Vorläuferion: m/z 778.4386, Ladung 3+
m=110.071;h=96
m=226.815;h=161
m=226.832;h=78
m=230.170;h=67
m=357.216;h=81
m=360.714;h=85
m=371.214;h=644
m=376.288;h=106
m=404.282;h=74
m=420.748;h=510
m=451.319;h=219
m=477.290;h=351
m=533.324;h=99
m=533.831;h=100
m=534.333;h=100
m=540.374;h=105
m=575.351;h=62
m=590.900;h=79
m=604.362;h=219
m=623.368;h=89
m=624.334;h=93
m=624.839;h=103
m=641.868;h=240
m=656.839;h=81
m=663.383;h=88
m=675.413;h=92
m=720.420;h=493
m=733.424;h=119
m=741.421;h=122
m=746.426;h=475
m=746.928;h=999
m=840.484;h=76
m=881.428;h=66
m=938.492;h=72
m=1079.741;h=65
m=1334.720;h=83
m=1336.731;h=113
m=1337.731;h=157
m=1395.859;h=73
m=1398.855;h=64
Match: [+304.2071]-LDAHVLITDLSMPGDK[+304.2071] (99%)
Molecular formula: C91[13C]14H175N21[15N]4O31S
Monoisotopic mass: 2332.2958 Da
Precursor error: -0.8 ppm
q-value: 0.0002
Peak assignments: 110.071 Imm-H | 360.714 y4++ | 371.214 b4++ | 420.748 b5++ | 451.319 y1+ | 477.290 b6++ | 533.324 b2+ | 533.831 b7++ | 534.333 b7++ iso1 | 575.351 b8-H2O++ | 604.362 b3+ | 623.368 y3+ | 641.868 b9++ | 720.420 y4+ | 741.421 b4+ | 840.484 b5+ | 938.492 y6+

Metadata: For digestion, trypsin was used. Instrument for these spectra: Orbitrap Fusion Lumos.